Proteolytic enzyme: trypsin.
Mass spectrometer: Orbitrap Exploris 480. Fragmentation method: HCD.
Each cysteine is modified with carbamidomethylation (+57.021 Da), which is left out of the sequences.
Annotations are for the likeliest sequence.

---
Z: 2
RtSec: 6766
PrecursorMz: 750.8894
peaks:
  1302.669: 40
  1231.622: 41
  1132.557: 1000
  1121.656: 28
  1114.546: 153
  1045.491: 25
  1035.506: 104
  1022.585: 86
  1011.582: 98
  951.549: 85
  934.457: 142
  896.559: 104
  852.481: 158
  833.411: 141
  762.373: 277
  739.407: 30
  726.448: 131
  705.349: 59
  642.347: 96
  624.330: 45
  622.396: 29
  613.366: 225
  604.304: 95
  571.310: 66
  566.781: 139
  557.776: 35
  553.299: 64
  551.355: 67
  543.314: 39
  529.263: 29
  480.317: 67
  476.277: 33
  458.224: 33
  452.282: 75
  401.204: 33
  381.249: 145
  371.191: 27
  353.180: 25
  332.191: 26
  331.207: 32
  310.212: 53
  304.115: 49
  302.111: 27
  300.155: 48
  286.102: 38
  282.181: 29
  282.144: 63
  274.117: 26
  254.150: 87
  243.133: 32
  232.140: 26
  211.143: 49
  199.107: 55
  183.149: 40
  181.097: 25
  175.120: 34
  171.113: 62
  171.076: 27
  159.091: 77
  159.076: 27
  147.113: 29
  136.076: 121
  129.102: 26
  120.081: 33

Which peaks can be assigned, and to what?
[(147.113, "y1 +K"), (332.191, "y3 +NA"), (613.366, "y6 +PAL"), (726.448, "y7 +I"), (896.559, "y9 +GI"), (1011.582, "y10 +D"), (304.115, "b3 +STD"), (129.102, "y1-18"), (171.076, "b2-18"), (286.102, "b3-18"), (159.091, "Imm-W")]

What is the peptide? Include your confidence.
STDWDGIIPALNAK
Chance of being right: 0.99